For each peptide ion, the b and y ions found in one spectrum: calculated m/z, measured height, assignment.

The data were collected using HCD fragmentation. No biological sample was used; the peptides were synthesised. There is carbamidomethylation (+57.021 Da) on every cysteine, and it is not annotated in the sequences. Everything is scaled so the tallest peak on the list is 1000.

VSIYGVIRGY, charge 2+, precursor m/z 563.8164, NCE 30
187.108  210 = b2
239.103  10 = y2
300.192  70 = b3
395.204  50 = y3
414.224  60 = y7++
470.766  30 = y8++
508.288  170 = y4
520.277  20 = b5
607.356  120 = y5
664.378  890 = y6
827.441  1000 = y7
940.525  250 = y8
1027.557  220 = y9

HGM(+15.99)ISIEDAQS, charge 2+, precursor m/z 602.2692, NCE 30
106.050  90 = y1
195.088  30 = b2
234.108  280 = y2
271.623  110 = b5++
328.165  40 = b6++
342.123  80 = b3
392.687  200 = b7++
420.173  30 = y4
450.200  240 = b8++
455.207  300 = b4
485.719  110 = b9++
542.239  290 = b5
549.748  20 = b10++
655.323  600 = b6
784.366  400 = b7
899.393  1000 = b8
970.430  520 = b9

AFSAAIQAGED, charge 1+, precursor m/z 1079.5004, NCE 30
377.182  320 = b4
448.219  1000 = b5
519.205  420 = y5
561.303  420 = b6
689.362  270 = b7

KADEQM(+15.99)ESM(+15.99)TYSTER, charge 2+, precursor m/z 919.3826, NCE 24
175.119  650 = y1
200.139  250 = b2
304.162  240 = y2
315.166  1000 = b3
444.209  300 = b4
492.241  710 = y4
572.267  180 = b5
655.305  400 = y5
697.782  190 = y11++
756.352  410 = y6
819.817  400 = y13++
848.345  480 = b7
903.388  260 = y7
990.420  930 = y8
1082.413  210 = b9
1119.462  310 = y9
1266.498  420 = y10
1346.524  190 = b11
1394.556  590 = y11
1523.599  590 = y12
1638.626  330 = y13
1709.663  370 = y14

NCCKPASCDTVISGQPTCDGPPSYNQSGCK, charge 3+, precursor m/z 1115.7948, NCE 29
147.113  40 = y1
275.081  140 = b2
307.143  60 = y2
364.165  120 = y3
435.112  100 = b3
451.197  210 = y4
547.197  40 = b9++
563.206  90 = b4
569.253  240 = y10++
579.255  90 = y5
597.720  260 = b10++
647.255  180 = b11++
693.298  330 = y6
703.797  60 = b12++
731.296  180 = b6
735.293  30 = y13++
747.313  50 = b13++
785.817  40 = y14++
818.328  30 = b7
834.343  1000 = y15++
839.853  40 = b15++
856.362  150 = y7
898.372  30 = y16++
926.883  30 = y17++
943.394  90 = y8
970.399  60 = y18++
978.359  30 = b8
1026.941  50 = y19++
1040.447  220 = y9
1093.386  60 = b9
1137.499  430 = y10
1194.521  490 = y11
1293.502  250 = b11
1309.548  140 = y12
1406.586  200 = b12
1469.578  110 = y13
1493.618  70 = b13
1550.640  20 = b14
1570.626  40 = y14
1667.679  390 = y15
1678.698  190 = b15
1795.737  20 = y16
1939.791  40 = y18

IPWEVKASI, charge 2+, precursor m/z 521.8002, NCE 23
132.102  20 = y1
211.144  80 = b2
219.134  30 = y2
397.223  20 = b3
416.732  90 = y7++
418.266  20 = y4
456.253  40 = b8++
465.258  1000 = y8++
517.334  30 = y5
526.266  10 = b4
646.377  50 = y6
753.429  10 = b6
824.466  20 = b7
832.456  170 = y7
929.509  70 = y8

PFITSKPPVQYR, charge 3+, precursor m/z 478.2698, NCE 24
245.128  443 = b2
331.685  16 = y5++
358.213  98 = b3
380.211  475 = y6++
386.224  66 = b7++
444.259  66 = y7++
459.260  33 = b4
466.241  33 = y3
487.775  66 = y8++
538.298  492 = y9++
594.840  1000 = y10++
662.362  197 = y5
668.375  541 = y11++
674.387  66 = b6
759.415  623 = y6
887.510  16 = y7
974.542  33 = y8